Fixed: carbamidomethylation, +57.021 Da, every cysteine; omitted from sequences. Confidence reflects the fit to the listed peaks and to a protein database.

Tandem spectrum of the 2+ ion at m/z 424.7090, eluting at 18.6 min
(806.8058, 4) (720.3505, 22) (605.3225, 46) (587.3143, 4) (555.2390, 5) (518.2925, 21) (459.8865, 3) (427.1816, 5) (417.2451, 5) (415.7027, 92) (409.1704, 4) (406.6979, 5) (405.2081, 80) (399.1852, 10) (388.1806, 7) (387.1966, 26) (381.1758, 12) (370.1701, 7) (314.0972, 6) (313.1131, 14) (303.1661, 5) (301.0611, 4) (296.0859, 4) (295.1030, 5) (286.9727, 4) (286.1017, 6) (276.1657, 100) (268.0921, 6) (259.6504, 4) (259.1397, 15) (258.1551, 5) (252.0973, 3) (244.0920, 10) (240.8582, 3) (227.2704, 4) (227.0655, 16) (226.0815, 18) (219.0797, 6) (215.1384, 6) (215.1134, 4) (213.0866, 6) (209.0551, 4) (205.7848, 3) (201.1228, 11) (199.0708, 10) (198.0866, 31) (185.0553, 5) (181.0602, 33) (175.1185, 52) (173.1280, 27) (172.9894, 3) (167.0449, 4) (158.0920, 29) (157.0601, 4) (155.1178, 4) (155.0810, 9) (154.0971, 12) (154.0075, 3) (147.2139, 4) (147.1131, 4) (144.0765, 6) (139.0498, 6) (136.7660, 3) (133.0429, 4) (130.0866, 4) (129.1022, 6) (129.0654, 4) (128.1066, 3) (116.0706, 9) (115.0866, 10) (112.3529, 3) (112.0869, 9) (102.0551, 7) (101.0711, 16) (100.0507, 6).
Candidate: QDSLETR
Match confidence: high
Modifications: none | Precursor mass error: -0.1 ppm | Share of listed intensity explained: 68% | Bond coverage: 6 of 6 | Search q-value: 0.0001 | Stretches of unproven order: none
Identified fragments: 276.1657 (y2); 415.7027 (prec-H2O²⁺); 405.2081 (y3); 175.1185 (y1); 605.3225 (y5); 158.0920 (y1-NH3); 173.1280 (internal-SL-CO); 387.1966 (y3-H2O); 720.3505 (y6); 518.2925 (y4); 226.0815 (b2-H2O); 101.0711 (a1); 227.0655 (b2-NH3); 259.1397 (y2-NH3); 313.1131 (b3-H2O); 201.1228 (internal-SL); 244.0920 (b2); 112.0869 (imm. R-NH3); 102.0551 (imm. E); 388.1806 (y3-NH3); 314.0972 (b3-NH3); 427.1816 (b4-NH3); 555.2390 (b5-H2O); 258.1551 (y2-H2O); 303.1661 (y5²⁺); 587.3143 (y5-H2O); 259.6504 (y4²⁺)

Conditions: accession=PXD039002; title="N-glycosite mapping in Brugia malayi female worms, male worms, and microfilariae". In terms of species, the sample is from Brugia malayi. Sample details: material: whole worms; time: adult male; treatment: PNGase F deglycosylation in 18O water; extract: total tryptic peptides (no enrichment). The sample was digested using trypsin. For these measurements the instrument was Q Exactive.